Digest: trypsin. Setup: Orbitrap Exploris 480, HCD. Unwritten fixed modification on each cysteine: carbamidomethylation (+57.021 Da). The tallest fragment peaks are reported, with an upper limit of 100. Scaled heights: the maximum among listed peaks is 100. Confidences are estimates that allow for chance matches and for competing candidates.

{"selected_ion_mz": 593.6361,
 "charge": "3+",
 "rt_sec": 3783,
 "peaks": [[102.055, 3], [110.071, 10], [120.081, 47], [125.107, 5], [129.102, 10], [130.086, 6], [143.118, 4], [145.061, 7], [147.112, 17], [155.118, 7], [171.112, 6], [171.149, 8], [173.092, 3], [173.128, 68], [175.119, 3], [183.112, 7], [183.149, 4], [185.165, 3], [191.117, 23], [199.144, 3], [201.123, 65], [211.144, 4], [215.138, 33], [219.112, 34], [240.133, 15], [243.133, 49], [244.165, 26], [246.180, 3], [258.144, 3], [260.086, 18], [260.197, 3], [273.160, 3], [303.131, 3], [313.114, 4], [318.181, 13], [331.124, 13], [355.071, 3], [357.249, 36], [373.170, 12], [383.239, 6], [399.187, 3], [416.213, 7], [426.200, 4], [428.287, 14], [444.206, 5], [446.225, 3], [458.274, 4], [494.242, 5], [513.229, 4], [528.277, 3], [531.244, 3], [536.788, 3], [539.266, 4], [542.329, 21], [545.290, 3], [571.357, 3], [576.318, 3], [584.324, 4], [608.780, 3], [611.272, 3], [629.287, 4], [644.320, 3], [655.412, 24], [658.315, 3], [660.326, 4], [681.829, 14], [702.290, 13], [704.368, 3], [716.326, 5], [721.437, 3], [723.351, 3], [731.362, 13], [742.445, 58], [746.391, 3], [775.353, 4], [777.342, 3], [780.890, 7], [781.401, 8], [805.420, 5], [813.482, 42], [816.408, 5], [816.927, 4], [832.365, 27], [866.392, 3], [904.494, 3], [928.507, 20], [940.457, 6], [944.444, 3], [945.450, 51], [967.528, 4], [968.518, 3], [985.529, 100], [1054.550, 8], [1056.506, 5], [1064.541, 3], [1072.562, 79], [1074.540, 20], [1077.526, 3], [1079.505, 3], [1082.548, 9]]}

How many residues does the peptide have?
Peptide length = 16 residues.

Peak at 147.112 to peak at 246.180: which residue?
The spacing comes out at 99.068. That corresponds to valine (V), residue mass 99.068.

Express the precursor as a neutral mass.
The value is 1777.886 Da, the product of (m/z − 1.00728) and 3.

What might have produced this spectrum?
- FAVVGIDHGHTFDHVK, probability 0.99

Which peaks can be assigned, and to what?
110.071 Imm-H
120.081 Imm-F
129.102 y1-H2O
130.086 y1-NH3
147.112 y1
191.117 a2
219.112 b2
246.180 y2
318.181 b3
383.239 y3
539.266 y9^2
644.320 y11-H2O^2
681.829 y12^2
731.362 y13^2
780.890 y14^2
816.408 y15^2
940.457 y8
1077.526 y9
Likely co-fragmented peptide: LSGDASLNAPIK [z=2] - b2 201.123, b3 258.144, y2 260.197, y3 357.249, b4 373.170, y4 428.287, b5 444.206, y5 542.329, y6 655.412, y7 742.445, y8 813.482, y9 928.507, y10 985.529, y11 1072.562